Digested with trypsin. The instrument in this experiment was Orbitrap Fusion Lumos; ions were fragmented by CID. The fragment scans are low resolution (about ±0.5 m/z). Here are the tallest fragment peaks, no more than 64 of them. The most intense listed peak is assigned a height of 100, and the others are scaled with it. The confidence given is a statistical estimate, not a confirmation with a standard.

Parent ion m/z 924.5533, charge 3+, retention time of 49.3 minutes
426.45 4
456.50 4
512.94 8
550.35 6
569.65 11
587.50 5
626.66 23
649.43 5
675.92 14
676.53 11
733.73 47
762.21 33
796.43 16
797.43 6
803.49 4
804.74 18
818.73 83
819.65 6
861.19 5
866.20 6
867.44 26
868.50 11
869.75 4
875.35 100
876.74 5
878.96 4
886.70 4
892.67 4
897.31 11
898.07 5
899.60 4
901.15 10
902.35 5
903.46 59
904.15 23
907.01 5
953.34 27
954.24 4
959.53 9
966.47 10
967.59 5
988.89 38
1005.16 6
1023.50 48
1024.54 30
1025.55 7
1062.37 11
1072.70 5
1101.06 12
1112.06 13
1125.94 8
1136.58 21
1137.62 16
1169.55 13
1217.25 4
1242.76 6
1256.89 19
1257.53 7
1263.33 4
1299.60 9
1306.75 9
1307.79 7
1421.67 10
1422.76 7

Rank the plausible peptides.
1. [TMT6plex]-K[TMT6plex]PNLILNVDGLIGVAFVDM[Oxidation]LR, secure, 99%

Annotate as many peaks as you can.
875.35: b12++, 818.73: b11++, 903.46: b13++, 1023.50: y9+, 733.73: b9++, 988.89: b15++, 762.21: b10++, 1024.54: y9+ isotope, 953.34: b14++, 867.44: y7+, 626.66: b7++, 1136.58: y10+, 796.43: y6+, 1137.62: y10+ isotope, 675.92: b8++, 1112.06: b17++, 1169.55: b18++, 569.65: b6++, 1062.37: b16++, 868.50: y7+ isotope, 966.47: y8+, 1421.67: y13+, 1306.75: y12+, 1299.60: b20++, 512.94: b5++, 1307.79: y12+ isotope, 1422.76: y13+ isotope, 1242.76: b19++, 797.43: y6+ isotope, 550.35: y4+, 967.59: y8+ isotope, 649.43: y5+, 587.50: b1+, 456.50: b4++

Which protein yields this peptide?
ATP-citrate synthase (ACLY, P53396), residues 1018 to 1038.

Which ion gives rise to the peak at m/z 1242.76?
Peak m/z 1242.76 -> b19++: the first 19 residues (KPNLILNVDGLIGVAFVDM), charge 2+.